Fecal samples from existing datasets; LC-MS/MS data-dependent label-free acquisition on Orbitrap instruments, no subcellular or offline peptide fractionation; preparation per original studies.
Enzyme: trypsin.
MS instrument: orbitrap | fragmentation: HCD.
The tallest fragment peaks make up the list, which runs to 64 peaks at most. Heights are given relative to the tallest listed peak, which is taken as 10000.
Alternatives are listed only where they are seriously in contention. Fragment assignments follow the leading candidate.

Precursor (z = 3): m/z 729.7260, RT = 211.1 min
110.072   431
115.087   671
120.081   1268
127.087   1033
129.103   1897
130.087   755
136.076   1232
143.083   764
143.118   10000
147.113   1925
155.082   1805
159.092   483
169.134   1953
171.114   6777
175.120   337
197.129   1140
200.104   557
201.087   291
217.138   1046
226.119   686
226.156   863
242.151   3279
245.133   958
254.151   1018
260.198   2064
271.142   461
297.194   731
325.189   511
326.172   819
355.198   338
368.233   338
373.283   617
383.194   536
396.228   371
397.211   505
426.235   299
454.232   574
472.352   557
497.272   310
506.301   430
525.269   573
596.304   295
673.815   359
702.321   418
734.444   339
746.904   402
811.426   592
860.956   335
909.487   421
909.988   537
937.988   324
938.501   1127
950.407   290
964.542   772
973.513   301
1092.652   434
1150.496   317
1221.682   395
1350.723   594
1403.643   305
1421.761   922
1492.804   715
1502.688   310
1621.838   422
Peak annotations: 115.087 internal-AA-CO | 120.081 imm(F) | 127.087 internal-GP-CO | 129.103 y1-H2O | 130.087 y1-NH3 | 143.083 internal-AA | 143.118 a2 | 147.113 y1 | 155.082 internal-GP | 169.134 internal-PV-CO | 171.114 b2 | 197.129 internal-PV | 200.104 internal-AAG | 201.087 internal-EA | 226.119 internal-AGP | 242.151 b3 | 254.151 internal-GPV | 260.198 y2 | 325.189 internal-AGPV | 326.172 internal-PVE | 373.283 y3 | 383.194 internal-GPVE | 397.211 internal-PVEA | 472.352 y4 | 734.444 y6 | 746.904 y13++ | 811.426 y14++ | 860.956 y15++ | 909.487 y16++ | 909.988 y16++ 13C | 937.988 y17++ | 964.542 y8 | 973.513 y18++ | 1221.682 y10 | 1350.723 y11 | 1421.761 y12 | 1492.804 y13 | 1621.838 y14
Best match: AVAAGPVEAAEEKTEFDVILK [99%]
Formula: C98H159N23O33; Monoisotopic mass: 2186.1471 Da; Error: +4.2 ppm; Matched intensity: 78%; Precursor neutral mass: 2186.156 Da